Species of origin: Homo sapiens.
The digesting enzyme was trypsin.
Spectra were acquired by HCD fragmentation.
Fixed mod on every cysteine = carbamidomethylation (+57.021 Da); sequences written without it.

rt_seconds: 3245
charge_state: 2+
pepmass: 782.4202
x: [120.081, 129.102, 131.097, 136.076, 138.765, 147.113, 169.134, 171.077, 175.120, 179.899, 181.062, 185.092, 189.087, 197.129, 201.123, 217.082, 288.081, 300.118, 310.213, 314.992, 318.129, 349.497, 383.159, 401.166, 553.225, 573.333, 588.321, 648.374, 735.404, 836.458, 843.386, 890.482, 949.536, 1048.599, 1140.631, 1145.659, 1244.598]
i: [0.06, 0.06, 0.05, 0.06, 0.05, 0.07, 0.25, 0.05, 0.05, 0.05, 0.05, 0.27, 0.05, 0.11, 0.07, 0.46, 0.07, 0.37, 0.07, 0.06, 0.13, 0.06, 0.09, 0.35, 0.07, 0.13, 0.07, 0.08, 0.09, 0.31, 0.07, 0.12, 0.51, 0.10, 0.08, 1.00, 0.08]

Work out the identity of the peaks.
147.113 = y1+, 648.374 = y6+, 735.404 = y7+, 836.458 = y8+, 949.536 = y9+, 1048.599 = y10+, 1145.659 = y11+, 573.333 = y11++, 217.082 = b2+, 318.129 = b3+, 129.102 = y1-H2O+, 201.123 = y2-NH3+, 300.118 = b3-H2O+, 401.166 = b4-H2O+, 189.087 = a2+, 169.134 = int(PV-CO), 197.129 = int(PV), 310.213 = int(PVI)

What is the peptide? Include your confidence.
TDTTPVITSVMSLAK, probability 0.99

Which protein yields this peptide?
Zinc finger MYM-type protein 6 (ZMYM6, O95789), residues 622 to 636.

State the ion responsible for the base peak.
The ion y11+ gives the peak at m/z 1145.659; it corresponds to the last 11 residues (PVITSVMSLAK), charge 1+.